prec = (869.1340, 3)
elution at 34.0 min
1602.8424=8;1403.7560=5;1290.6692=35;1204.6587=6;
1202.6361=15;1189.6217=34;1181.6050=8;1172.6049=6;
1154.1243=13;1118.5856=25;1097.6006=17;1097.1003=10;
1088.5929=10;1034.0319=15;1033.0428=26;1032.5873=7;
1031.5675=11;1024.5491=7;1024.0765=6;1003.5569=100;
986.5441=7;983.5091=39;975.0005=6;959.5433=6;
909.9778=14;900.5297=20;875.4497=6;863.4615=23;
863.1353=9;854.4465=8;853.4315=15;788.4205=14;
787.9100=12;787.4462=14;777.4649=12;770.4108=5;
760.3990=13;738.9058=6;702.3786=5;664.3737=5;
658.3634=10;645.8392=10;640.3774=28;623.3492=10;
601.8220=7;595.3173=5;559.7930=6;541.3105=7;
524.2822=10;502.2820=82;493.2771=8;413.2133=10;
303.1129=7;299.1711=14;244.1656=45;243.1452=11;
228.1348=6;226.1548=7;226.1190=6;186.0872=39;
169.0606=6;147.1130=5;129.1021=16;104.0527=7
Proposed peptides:
- ANLNKVFLMGNLTADPELRYTPK | 0.99
Mods: none; Formula: C117H189N31O34S; Theoretical neutral mass: 2604.3734 Da; Error: +2.6 ppm; Share of listed intensity explained: 89%; Bond coverage: 18 of 22; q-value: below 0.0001; Source protein: Single-stranded DNA-binding protein (Amuc_1863, B2UN66); Residues: 2-24; Taxon: Akkermansia muciniphila; Measured neutral mass: 2604.380 Da; Stretches of unproven order: A1-N2, P16-E17, R19-T21
Fragment matches:
ion	m/z
Imm-M	104.05
y1-H2O	129.10
y1	147.11
b2-NH3	169.06
b2	186.09
y2-H2O	226.15
int. NL	228.13
int. NK	243.15
y2	244.17
b3	299.17
int. MGN	303.11
b4	413.21
y8-H2O²⁺	493.28
y8²⁺	502.28
b5-NH3	524.28
b5	541.31
y9²⁺	559.79
y10²⁺	595.32
b11²⁺	601.82
b6-NH3	623.35
b6	640.38
y11²⁺	645.84
b12²⁺	658.36
y5	664.37
y12²⁺	702.38
int. PELRYT	760.40
y6	777.46
b7	787.45
y14²⁺	787.91
y15²⁺	853.43
p-H2O³⁺	863.14
p-NH3³⁺	863.46
b8	900.53
y16²⁺	909.98
y17-NH3²⁺	975.00
y17²⁺	983.51
y8	1003.56
b9	1031.57
y18²⁺	1033.04
b10	1088.59
y19²⁺	1097.10
y19²⁺ iso1	1097.60
y9	1118.59
y10-NH3	1172.60
b21²⁺	1181.61
y10	1189.62
b11	1202.64
y11	1290.67
y12	1403.76
b15	1602.84

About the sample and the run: Species: Akkermansia muciniphila ATCC BAA-835. Recorded for this sample: strain: MucT (ATCC BAA-835); material: cells; medium: basal medium; treatment: vehicle control; time: 12 h. Peptides were generated by digestion with trypsin. Tandem mass spectra were obtained on Orbitrap Exploris 480 by means of HCD fragmentation.